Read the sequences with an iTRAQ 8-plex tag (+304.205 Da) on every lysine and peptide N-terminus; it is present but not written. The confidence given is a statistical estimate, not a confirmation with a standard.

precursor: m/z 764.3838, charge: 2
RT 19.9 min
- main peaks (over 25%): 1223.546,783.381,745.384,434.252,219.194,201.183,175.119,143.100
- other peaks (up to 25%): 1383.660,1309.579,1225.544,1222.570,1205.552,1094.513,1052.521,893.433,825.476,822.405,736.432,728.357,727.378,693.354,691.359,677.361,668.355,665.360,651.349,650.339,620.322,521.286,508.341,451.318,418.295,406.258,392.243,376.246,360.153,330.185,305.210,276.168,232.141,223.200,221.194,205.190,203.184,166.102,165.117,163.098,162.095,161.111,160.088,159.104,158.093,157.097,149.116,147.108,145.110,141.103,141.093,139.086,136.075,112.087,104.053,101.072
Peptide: ESFDPTAVSDR (99%)
Mods: only the fixed ones | Monoisotopic mass: 1526.7520 Da | Mass error: +0.7 ppm | Backbone bonds with an ion: 6 of 10 | Residues whose order the peaks leave open: P5-A7, V8-D10
Fragment ions: y7 745.384, y1 175.119, b4 783.381, b1 434.252, intact tag 305.210, y10 1094.513, y1-NH3 158.093, b2 521.286, b3-H2O 650.339, y7-NH3 728.357, a1 406.258, imm(R-NH3) 112.087, b3 668.355, y7-H2O 727.378, y3-NH3 360.153, b7 1052.521

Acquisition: The sample was obtained from Acanthochromis polyacanthus. The study examines how elevated CO2 (short-term, long-term developmental and inter-generational exposure) affects the brain proteome of 5-week-old juvenile spiny damselfish whose parents were either behaviourally sensitive or tolerant to elevated CO2. Pools of three brains per treatment and parental phenotype were labelled with iTRAQ 8-plex, giving two experiments (two family lines) each mixing four CO2 treatments for two parental phenotypes. Sample details: material: whole brain; time: juvenile, 5 weeks old; extract: protein, tryptic peptides, SCX fractionated; mixed channels: control and elevated CO2 (short-term, long-term, inter-generational) for sensitive and tolerant parental phenotypes. The sample was digested using trypsin. MS/MS acquired on Q Exactive HF.